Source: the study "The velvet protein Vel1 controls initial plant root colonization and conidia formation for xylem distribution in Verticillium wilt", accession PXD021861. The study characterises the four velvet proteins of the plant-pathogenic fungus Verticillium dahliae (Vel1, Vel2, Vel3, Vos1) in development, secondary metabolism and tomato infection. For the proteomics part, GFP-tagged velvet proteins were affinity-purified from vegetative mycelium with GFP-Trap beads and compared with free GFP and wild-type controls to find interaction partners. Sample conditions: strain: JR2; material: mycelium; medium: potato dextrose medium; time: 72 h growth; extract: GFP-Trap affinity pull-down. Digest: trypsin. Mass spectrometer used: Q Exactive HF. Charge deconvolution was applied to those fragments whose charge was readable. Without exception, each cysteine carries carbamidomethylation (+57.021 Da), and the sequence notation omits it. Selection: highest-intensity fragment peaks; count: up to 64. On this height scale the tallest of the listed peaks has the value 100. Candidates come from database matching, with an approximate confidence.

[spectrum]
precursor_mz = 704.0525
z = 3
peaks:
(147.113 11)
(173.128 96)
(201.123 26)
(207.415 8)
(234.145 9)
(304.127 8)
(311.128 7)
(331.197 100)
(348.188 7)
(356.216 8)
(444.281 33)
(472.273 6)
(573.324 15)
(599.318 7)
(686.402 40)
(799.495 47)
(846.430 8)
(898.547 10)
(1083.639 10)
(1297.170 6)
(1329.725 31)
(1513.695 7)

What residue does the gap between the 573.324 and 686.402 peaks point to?
The match is leucine or isoleucine (L/I): gap 113.078, residue mass 113.084.

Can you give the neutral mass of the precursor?
Evaluating 3 × (m/z − 1.00728) gives 2109.136 Da.

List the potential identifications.
TVFSSIQTYGQVLLELPSK
Probability correct: 0.99

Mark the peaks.
y1 = 147.113; y2 = 234.145; y3 = 331.197; y4 = 444.281; y5 = 573.324; y6 = 686.402; y7 = 799.495; y10 = 1083.639; b2 = 201.123; b3 = 348.188; y12-H2O = 1329.725; b8-H2O = 846.430; a2 = 173.128; internal LLE = 356.216